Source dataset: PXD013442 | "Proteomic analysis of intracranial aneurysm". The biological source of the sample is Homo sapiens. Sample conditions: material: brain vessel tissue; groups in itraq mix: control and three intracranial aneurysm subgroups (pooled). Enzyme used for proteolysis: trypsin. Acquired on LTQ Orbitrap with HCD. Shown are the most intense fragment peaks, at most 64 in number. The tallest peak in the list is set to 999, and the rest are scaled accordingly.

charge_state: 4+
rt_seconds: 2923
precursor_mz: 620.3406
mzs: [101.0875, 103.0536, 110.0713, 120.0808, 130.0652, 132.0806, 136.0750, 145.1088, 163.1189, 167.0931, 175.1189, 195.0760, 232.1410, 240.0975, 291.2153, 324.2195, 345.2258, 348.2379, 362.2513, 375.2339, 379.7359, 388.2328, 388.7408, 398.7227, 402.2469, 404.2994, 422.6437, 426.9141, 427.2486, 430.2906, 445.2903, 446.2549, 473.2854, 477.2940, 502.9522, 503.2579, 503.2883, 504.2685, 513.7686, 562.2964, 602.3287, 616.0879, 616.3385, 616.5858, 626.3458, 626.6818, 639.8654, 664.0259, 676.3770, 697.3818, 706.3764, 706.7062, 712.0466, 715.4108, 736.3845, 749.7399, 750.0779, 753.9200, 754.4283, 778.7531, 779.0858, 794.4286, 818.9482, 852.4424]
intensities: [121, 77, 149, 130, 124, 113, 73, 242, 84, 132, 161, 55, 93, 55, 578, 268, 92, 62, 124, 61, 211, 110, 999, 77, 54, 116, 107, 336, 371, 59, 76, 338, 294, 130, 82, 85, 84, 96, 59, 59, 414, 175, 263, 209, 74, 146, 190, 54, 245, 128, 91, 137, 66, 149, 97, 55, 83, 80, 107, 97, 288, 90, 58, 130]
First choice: (+144.10)-SIQEIQELDK(+144.10)DDESLRK(+144.10)
Confidence: 0.99
PTMs: an iTRAQ 4-plex tag on the N-terminus, an iTRAQ 4-plex tag on K10 and an iTRAQ 4-plex tag on K17 | Formula: C97[13C]9H180N27[15N]3O37 | Calculated monoisotopic mass: 2477.3339 Da | Error: -0.2 ppm | Bond coverage: 12 of 16 | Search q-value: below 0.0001 | Species: Homo sapiens | Precursor neutral mass: 2477.333 Da | Residues the ladder does not order: Q6-E7, K10-D11, S14-R16
Assigned peaks: 145.1088 = intact tag; 232.1410 = b1; 291.2153 = y1; 324.2195 = y4++; 345.2258 = b2; 379.7359 = y5-H2O++; 388.2328 = int(DK(+144.10)); 388.7408 = y5++; 426.9141 = y8+++; 427.2486 = y8+++ isotope; 430.2906 = y2-NH3; 445.2903 = a3; 446.2549 = y6++; 473.2854 = b3; 502.9522 = y10+++; 503.2579 = int(DK(+144.10)D); 503.2883 = y10+++ isotope; 602.3287 = b4; 616.0879 = p-NH3++++; 616.3385 = int(LDK(+144.10)D); 626.3458 = y13+++; 626.6818 = y13+++ isotope; 639.8654 = y8++; 697.3818 = y9++; 712.0466 = y15+++; 715.4108 = b5; 749.7399 = y16+++; 750.0779 = y16+++ isotope; 753.9200 = y10++; 754.4283 = y10++ isotope; 794.4286 = b11++